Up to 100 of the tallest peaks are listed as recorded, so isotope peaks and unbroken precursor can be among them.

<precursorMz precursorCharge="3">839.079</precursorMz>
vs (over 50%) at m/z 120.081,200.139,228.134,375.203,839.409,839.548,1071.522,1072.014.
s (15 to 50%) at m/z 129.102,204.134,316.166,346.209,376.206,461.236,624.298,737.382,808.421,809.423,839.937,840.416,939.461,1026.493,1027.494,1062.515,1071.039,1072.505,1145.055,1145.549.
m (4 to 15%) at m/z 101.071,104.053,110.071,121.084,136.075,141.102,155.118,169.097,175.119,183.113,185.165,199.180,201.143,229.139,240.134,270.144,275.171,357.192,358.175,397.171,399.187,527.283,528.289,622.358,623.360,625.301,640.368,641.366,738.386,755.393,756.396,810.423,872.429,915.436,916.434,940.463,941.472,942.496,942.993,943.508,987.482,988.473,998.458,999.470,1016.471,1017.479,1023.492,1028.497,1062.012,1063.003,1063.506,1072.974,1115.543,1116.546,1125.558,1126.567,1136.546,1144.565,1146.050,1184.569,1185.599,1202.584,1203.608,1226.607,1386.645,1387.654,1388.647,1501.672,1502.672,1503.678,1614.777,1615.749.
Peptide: NLFPATEKLDGCTVSMALYDAAGK
Est. probability: 99%
Could also be: none in contention
Theoretical neutral mass: 2514.2134 Da; Source protein: beta-galactosidase (Amuc_0824, B2UQC2); Position in protein: 302-325; Observed mass: 2514.215 Da; Order not shown by the fragments: N1-L2, P4-L9, G11-C12, G23-K24
Annotation:
y2 204.13
y3 275.17
y4 346.21
y5 461.24
y6 624.30
y7 737.38
y8 808.42
y9 939.46
y10 1026.49
y11 1125.56
y12 1226.61
y14 1386.65
y15 1501.67
b2 228.13
b3 375.20
y1-H2O 129.10
y21-H2O 2+ 1062.01
b3-H2O 357.19
b3-NH3 358.18
a2 200.14
internal PA-CO 141.10
internal PA 169.10
internal PAT 270.14
internal FPA 316.17
internal PATE 399.19
internal PATEK 527.28
internal PATEKL 640.37
immonium M 104.05
immonium F 120.08
immonium Y 136.08
immonium F isotope 121.08
a2 isotope 201.14
b2 isotope 229.14
b3 isotope 376.21
internal PATEK isotope 528.29
y6 isotope 625.30
internal PATEKL isotope 641.37
y7 isotope 738.39
y8 isotope 809.42
y8 2nd isotope 810.42
y9 isotope 940.46
y9 2nd isotope 941.47
y10 isotope 1027.49
y10 2nd isotope 1028.50
y11 isotope 1126.57
y14 isotope 1387.65
y14 2nd isotope 1388.65
y15 isotope 1502.67
y15 2nd isotope 1503.68

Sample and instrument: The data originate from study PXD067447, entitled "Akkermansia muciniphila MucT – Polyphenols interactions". Organism of origin: Akkermansia muciniphila ATCC BAA-835. Experimental condition: strain: MucT (ATCC BAA-835); material: cells; medium: basal medium; treatment: vehicle control; time: 21 h. Cleavage enzyme: trypsin. MS2 spectra: HCD, acquired on Orbitrap Exploris 480.